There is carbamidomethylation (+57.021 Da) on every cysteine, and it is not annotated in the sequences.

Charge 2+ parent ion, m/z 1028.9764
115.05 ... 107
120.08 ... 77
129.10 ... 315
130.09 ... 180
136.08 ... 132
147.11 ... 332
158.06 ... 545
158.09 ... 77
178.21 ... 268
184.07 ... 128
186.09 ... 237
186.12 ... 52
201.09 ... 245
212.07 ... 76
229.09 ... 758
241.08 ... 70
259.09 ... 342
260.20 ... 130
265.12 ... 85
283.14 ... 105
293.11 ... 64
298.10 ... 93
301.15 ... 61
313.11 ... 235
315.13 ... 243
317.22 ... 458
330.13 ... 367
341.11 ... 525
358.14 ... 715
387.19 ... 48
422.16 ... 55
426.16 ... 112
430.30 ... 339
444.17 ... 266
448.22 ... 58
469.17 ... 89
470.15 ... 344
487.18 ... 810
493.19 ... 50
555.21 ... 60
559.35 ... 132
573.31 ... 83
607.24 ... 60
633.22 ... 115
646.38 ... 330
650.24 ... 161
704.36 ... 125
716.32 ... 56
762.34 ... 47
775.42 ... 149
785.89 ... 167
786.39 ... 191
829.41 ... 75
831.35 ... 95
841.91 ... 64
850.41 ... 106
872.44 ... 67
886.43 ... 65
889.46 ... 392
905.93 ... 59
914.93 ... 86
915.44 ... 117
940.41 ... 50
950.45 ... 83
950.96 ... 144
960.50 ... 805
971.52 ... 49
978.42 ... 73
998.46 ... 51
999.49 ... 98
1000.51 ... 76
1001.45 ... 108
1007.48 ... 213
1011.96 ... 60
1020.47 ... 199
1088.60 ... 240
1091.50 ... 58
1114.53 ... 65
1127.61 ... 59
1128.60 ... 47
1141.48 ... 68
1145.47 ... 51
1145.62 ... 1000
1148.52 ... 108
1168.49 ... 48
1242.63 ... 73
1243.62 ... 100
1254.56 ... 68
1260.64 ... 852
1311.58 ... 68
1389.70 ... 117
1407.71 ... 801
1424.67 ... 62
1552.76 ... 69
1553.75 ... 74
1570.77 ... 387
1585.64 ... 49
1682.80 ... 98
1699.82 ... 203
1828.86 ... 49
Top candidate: [Acetyl]-N[Deamidated]AEEYFDGKANESELGIK
Conf.: secure, 99%
Competing matches: nothing close
Mods: acetylation on the N-terminus and deamidation on N1; Monoisotopic mass: 2055.9273 Da; Matched intensity: 62%; Backbone bonds with an ion: 17 of 17; Measured neutral mass: 2055.938 Da; Order not shown by the fragments: none
Annotation:
y1 147.11
y2 260.20
y3 317.22
y4 430.30
y5 559.35
y6 646.38
y7 775.42
y8 889.46
y9 960.50
y10 1088.60
y11 1145.62
y11++ 573.31
y12 1260.64
y13 1407.71
y13++ 704.36
y14 1570.77
y14++ 785.89
y15 1699.82
y15++ 850.41
y16 1828.86
y16++ 914.93
y17++ 950.45
y1-H2O 129.10
y1-NH3 130.09
y8-NH3 872.44
y11-H2O 1127.61
y11-NH3 1128.60
y12-H2O 1242.63
y12-NH3 1243.62
y13-H2O 1389.70
y14-H2O 1552.76
y14-NH3 1553.75
y15-NH3 1682.80
y15-NH3++ 841.91
y16-H2O++ 905.93
a2 201.09
a3 330.13
precursor-NH3++ 1020.47
int(AN-CO) 158.09
int(AN) 186.09
int(GK) 186.12
int(EE-H2O) 241.08
int(EE) 259.09
int(EY-CO) 265.12
int(EY) 293.11
int(DGK) 301.15
int(ANE) 315.13
int(SELG) 387.19
int(EEY) 422.16
int(YFD) 426.16
int(FDGK) 448.22
int(AEEY) 493.19
int(EYFD) 555.21
imm(F) 120.08
imm(Y) 136.08
y14++ iso1 786.39
y16++ iso1 915.44
y17++ iso1 950.96

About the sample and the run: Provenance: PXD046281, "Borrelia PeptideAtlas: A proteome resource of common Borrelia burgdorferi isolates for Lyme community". The sample derives from Borreliella burgdorferi. Experimental condition: run type: fraction series; strain: B31-5A4; extract: total proteome, high pH reversed-phase fractionation; fraction: fraction 8.